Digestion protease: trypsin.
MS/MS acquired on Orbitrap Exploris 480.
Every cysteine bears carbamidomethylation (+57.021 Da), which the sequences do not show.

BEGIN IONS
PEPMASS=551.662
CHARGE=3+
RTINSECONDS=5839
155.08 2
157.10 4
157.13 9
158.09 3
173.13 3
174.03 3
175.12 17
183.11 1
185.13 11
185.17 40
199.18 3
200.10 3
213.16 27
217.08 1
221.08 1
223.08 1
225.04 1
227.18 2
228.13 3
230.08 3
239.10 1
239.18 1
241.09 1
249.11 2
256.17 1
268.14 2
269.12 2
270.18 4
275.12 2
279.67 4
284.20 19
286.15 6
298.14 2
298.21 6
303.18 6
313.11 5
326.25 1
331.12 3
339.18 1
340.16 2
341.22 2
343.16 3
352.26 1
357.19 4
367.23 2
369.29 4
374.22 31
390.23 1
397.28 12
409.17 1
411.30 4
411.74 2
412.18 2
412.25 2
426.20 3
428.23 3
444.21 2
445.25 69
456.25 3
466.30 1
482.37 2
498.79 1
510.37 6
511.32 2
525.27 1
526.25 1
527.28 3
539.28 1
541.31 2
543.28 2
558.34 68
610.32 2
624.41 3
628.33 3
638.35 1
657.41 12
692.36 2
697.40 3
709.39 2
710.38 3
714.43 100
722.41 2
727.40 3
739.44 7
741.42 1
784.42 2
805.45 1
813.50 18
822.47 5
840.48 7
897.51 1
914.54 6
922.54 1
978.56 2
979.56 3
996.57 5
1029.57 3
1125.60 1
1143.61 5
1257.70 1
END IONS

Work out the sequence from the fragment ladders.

Neutral mass 1651.964 Da (precursor m/z 551.662, 3+).

y-ion series, C-terminus onward, starting at 19.018 (water plus a proton):
y1 175.12: +156.10 = R
y2 303.18: +128.06 = Q
y3 374.22: +71.04 = A
y4 445.25: +71.03 = A
y5 558.34: +113.09 = L/I
y6 657.41: +99.07 = V
y7 714.43: +57.02 = G
y8 813.50: +99.07 = V
y9 914.54: +101.04 = T
y10 1029.57: +115.03 = D
y11 1143.61: +114.04 = N
Final y -> MH+: 509.36 = a gap of unknown composition

b series from the N-terminal end, starting value H+ (1.007):
b2 213.16: +212.15 = maybe L/I + V; order not shown
b3 284.20: +71.04 = A
b4 397.28: +113.08 = L/I
b5 510.37: +113.09 = L/I
b6 624.41: +114.04 = N
b7 739.44: +115.03 = D
b8 840.48: +101.04 = T
b? 996.57: +156.09 = maybe R, or G + V; order not shown

These singly charged ions give only part of the sequence: (212.15 Da)ALLNDTVGVLAAQR. L stands for leucine or isoleucine, which have the same mass.

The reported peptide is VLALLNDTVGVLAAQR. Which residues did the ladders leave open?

212.15: VL, 212.152 by calculation
The whole peptide comes to 1651.962 Da, against 1651.964 measured.

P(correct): 99%
Assigned peaks: 714.43 (y7); 445.25 (y4); 558.34 (y5); 185.17 (a2); 374.22 (y3); 213.16 (b2); 284.20 (b3); 813.50 (y8); 175.12 (y1); 397.28 (b4); 657.41 (y6); 185.13 (int(LA)); 157.13 (int(LA-CO)); 739.44 (b7); 840.48 (b8); 303.18 (y2); 286.15 (y2-NH3); 510.37 (b5); 298.21 (int(LAL)); 914.54 (y9); 822.47 (b8-H2O); 1143.61 (y11); 996.57 (b10); 313.11 (int(NDT-H2O)); 279.67 (y5(2+)); 369.29 (a4); 357.19 (y3-NH3); 411.30 (int(LALL)); 157.10 (int(VG)); 270.18 (int(GVL)); 230.08 (int(ND)); 199.18 (int(LL-CO)); 697.40 (y7-NH3); 1029.57 (y10); 158.09 (y1-NH3); 343.16 (int(LND)); 456.25 (int(LLND)); 228.13 (int(LN)); 331.12 (int(NDT)); 200.10 (int(AQ)); 979.56 (b10-NH3); 428.23 (y4-NH3); 624.41 (b6); 341.22 (int(LLN)); 412.25 (int(ALLN)); 227.18 (int(LL)); 978.56 (b10-H2O); 444.21 (int(LNDT)); 482.37 (a5); 722.41 (b7-NH3); 541.31 (y5-NH3); 1125.60 (y11-H2O); 897.51 (y9-NH3); 217.08 (int(DT)); 256.17 (int(VGV))